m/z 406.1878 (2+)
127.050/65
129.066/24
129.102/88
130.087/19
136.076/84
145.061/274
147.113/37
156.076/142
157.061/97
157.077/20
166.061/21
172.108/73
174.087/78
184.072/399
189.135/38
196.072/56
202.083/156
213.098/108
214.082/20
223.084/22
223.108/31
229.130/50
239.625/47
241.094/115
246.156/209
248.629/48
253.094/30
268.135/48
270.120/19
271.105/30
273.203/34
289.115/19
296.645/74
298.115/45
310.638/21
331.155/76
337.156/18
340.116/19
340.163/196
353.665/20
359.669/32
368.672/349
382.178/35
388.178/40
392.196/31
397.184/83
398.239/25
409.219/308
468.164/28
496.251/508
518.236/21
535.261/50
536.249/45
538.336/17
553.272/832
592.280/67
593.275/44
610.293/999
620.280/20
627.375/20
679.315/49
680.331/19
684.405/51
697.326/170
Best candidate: GGSGGSYGR[+14.0157] (confidence 90%)
Mods: methylation on R9; Chemical formula: C32H50N12O13; Monoisotopic mass: 810.3620 Da; Matched intensity: 81%; Bonds covered: 7 of 8; Protein match: Keratin, type I cytoskeletal 9 (KRT9, P35527); Location: 479-487; Organism: Homo sapiens; Order not shown by the fragments: none
Identified fragments:
127.050/65 (internal GS-H2O)
129.066/24 (none)
129.102/88 (none)
130.087/19 (none)
136.076/84 (Y immonium)
145.061/274 (internal GS)
147.113/37 (none)
156.076/142 (none)
157.061/97 (none)
157.077/20 (none)
166.061/21 (none)
172.108/73 (y1-NH3)
174.087/78 (a3)
184.072/399 (b3-H2O)
189.135/38 (y1)
196.072/56 (none)
202.083/156 (b3)
213.098/108 (none)
214.082/20 (none)
223.084/22 (none)
223.108/31 (none)
229.130/50 (y2-NH3)
239.625/47 (y4-H2O^2+)
241.094/115 (b4-H2O)
246.156/209 (y2)
248.629/48 (y4^2+)
253.094/30 (none)
268.135/48 (y5-H2O^2+)
270.120/19 (none)
271.105/30 (none)
273.203/34 (none)
289.115/19 (internal SGGS)
296.645/74 (y6-H2O^2+)
298.115/45 (b5-H2O)
310.638/21 (none)
331.155/76 (none)
337.156/18 (none)
340.116/19 (none)
340.163/196 (y7-H2O^2+)
353.665/20 (none)
359.669/32 (none)
368.672/349 (y8-H2O^2+)
382.178/35 (none)
388.178/40 (none)
392.196/31 (y3-NH3)
397.184/83 (prec-H2O^2+)
398.239/25 (none)
409.219/308 (y3)
468.164/28 (none)
496.251/508 (y4)
518.236/21 (none)
535.261/50 (y5-H2O)
536.249/45 (y5-NH3)
538.336/17 (none)
553.272/832 (y5)
592.280/67 (y6-H2O)
593.275/44 (none)
610.293/999 (y6)
620.280/20 (none)
627.375/20 (none)
679.315/49 (y7-H2O)
680.331/19 (none)
684.405/51 (none)
697.326/170 (y7)

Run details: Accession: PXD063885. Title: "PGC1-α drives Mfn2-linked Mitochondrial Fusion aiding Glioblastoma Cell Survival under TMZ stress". The sample under study is from Homo sapiens. Digestion was done with trypsin. Acquisition details: instrument Orbitrap Exploris 240, fragmentation HCD.